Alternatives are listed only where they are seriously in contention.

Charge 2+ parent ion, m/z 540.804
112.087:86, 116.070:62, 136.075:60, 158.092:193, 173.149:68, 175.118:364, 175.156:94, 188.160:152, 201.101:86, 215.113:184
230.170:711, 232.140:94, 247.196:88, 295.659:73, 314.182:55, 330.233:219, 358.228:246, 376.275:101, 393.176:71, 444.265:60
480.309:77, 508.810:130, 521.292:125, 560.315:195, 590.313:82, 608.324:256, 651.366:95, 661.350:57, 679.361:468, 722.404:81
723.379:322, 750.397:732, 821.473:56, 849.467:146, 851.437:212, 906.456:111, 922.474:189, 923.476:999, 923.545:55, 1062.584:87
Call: [TMT6plex]-QYSAAVGR
Confidence: secure
Other candidates: none close
Modifications: a TMT 6/10/11-plex tag on the N-terminus
Molecular formula: C44[13C]4H78N13[15N]O14
Monoisotopic mass: 1079.5926 Da
Explained intensity: 65%
Bond coverage: 7 of 7
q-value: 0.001
Protein's organism: Mus musculus
Stretches of unproven order: none
Labelled peaks:
112.087:86 imm(R-NH3), 116.070:62 none, 136.075:60 imm(Y), 158.092:193 y1-NH3, 173.149:68 none, 175.118:364 y1, 175.156:94 none, 188.160:152 none, 201.101:86 none, 215.113:184 y2-NH3
230.170:711 whole tag, 232.140:94 y2, 247.196:88 none, 295.659:73 none, 314.182:55 y3-NH3, 330.233:219 a1, 358.228:246 b1, 376.275:101 none, 393.176:71 int YSAA, 444.265:60 none
480.309:77 none, 508.810:130 none, 521.292:125 b2, 560.315:195 y6, 590.313:82 b3-H2O, 608.324:256 b3, 651.366:95 a4, 661.350:57 b4-H2O, 679.361:468 b4, 722.404:81 a5
723.379:322 y7, 750.397:732 b5, 821.473:56 a6, 849.467:146 b6, 851.437:212 none, 906.456:111 none, 922.474:189 none, 923.476:999 none, 923.545:55 none, 1062.584:87 none

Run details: Origin (species): Mus musculus. Organ cryosections UV-crosslinked (254 nm) or not, lysed, poly(A) RNPs captured on LNA2.T beads and RNase-eluted; SP3 digestion, TMT10plex labelling, high-pH fractionation; nano-LC C18 on Orbitrap Fusion Lumos, positive DDA. Sample conditions: strain: C57BL/6J; genotype: wild type. The digest was prepared with trypsin. MS/MS acquired on Orbitrap Fusion Lumos.